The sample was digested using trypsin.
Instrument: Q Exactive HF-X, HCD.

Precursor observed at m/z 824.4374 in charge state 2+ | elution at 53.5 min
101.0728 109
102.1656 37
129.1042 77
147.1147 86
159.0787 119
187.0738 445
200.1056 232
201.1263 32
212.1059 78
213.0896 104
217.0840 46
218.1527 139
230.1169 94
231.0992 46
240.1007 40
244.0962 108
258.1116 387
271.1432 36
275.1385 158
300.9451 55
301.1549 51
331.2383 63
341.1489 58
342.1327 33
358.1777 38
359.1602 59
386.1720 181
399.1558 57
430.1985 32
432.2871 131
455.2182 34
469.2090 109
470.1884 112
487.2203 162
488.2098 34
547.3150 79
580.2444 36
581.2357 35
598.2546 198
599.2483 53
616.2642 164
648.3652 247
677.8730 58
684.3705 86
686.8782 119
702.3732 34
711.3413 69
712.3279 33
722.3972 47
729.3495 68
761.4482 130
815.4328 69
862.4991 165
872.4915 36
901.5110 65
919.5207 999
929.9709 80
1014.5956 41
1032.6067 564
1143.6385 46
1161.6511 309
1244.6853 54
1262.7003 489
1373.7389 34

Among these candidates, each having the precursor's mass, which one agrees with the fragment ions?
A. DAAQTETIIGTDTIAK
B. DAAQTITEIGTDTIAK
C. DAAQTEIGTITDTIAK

The answer is DAAQTEIGTITDTIAK, option C.

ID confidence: 99%
Fragment annotation: 919.5207: y9, 1032.6067: y10, 1262.7003: y12, 187.0738: b2, 258.1116: b3, 1161.6511: y11, 648.3652: y6, 200.1056: internal AQ, 598.2546: b6-H2O, 386.1720: b4, 862.4991: y8, 616.2642: b6, 487.2203: b5, 218.1527: y2, 432.2871: y4, 761.4482: y7, 159.0787: a2, 686.8782: y13-H2O++, 101.0728: imm Q, 469.2090: b5-H2O, 213.0896: internal TE-H2O, 230.1169: a3, 147.1147: y1, 547.3150: y5, 129.1042: y1-H2O, 815.4328: precursor-H2O++, 711.3413: b7-H2O, 729.3495: b7, 901.5110: y9-H2O, 331.2383: y3, 359.1602: internal QTE, 341.1489: internal QTE-H2O, 1244.6853: y12-H2O, 301.1549: internal AQT, 722.3972: y14-H2O++, 217.0840: internal TD, 231.0992: internal TE, 1143.6385: y11-H2O, 1014.5956: y10-H2O, 240.1007: b3-H2O, 358.1777: a4, 271.1432: internal AAQ, 1373.7389: y13-NH3, 712.3279: b7-NH3, 201.1263: y2-NH3, 430.1985: internal AQTE